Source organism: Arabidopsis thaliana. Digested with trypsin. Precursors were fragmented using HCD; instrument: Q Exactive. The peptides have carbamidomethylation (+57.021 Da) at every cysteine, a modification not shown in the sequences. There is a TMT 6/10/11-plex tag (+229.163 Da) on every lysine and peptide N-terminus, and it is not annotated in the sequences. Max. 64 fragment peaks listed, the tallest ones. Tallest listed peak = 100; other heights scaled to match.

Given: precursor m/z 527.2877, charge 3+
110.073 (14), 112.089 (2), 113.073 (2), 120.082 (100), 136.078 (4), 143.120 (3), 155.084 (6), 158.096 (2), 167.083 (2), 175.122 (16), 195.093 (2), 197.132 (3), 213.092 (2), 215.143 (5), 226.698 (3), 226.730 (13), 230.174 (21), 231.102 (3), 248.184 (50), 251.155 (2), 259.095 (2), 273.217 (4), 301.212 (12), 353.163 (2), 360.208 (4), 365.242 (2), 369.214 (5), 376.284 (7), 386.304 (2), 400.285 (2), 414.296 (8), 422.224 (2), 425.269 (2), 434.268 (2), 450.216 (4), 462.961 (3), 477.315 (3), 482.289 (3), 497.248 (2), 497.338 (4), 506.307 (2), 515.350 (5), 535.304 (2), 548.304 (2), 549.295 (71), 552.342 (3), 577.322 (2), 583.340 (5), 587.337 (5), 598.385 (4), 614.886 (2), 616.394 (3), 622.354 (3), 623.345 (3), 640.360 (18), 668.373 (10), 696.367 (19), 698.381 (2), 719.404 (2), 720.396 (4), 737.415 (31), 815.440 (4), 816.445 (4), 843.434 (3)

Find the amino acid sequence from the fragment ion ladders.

The precursor sits at m/z 527.2877 with charge 3+, so the neutral mass is 1578.841 Da.

y ions, from the C-terminus, starting at water plus a proton (19.018):
y1 175.122: +156.104 = R
y3 425.269: +250.147 = a gap (could be H + L/I, in either order)
y4 482.289: +57.020 = G
y5 583.340: +101.051 = T
y6 640.360: +57.020 = G
y7 737.415: +97.055 = P
Whole peptide (MH+) minus the last y ion: 842.43 = a gap of unknown composition

b ions read from the N-terminal end; the starting point is a proton (1.007):
b2 434.268: +433.261 = a gap (could be F + G, after taking off the terminal +229.16, in either order)
b3 549.295: +115.027 = D
b4 696.367: +147.072 = F
b5 843.434: +147.067 = F

So far the sequence reads [433.261]DFFPGTG[250.147]R, with masses in place of the unread parts.

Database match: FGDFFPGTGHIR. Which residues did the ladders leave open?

[TMT6plex]-FG accounts for the 433.261 gap (calc. 433.253).
HI accounts for the 250.147 gap (calc. 250.143).
Its calculated mass is 1578.815 Da, and the precursor gives 1578.841.

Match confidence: 99%
Fragment assignments: 110.073 H immonium, 112.089 R-NH3 immonium, 120.082 F immonium, 155.084 int. PG, 158.096 y1-NH3+, 175.122 y1+, 195.093 int. GH, 230.174 intact tag, 251.155 int. HI, 353.163 int. GTGH, 360.208 y7-H2O++, 369.214 y7++, 425.269 y3+, 434.268 b2+, 450.216 int. PGTGH, 482.289 y4+, 549.295 b3+, 583.340 y5+, 622.354 y6-H2O+, 640.360 y6+, 668.373 a4+, 696.367 b4+, 719.404 y7-H2O+, 720.396 y7-NH3+, 737.415 y7+, 815.440 a5+, 843.434 b5+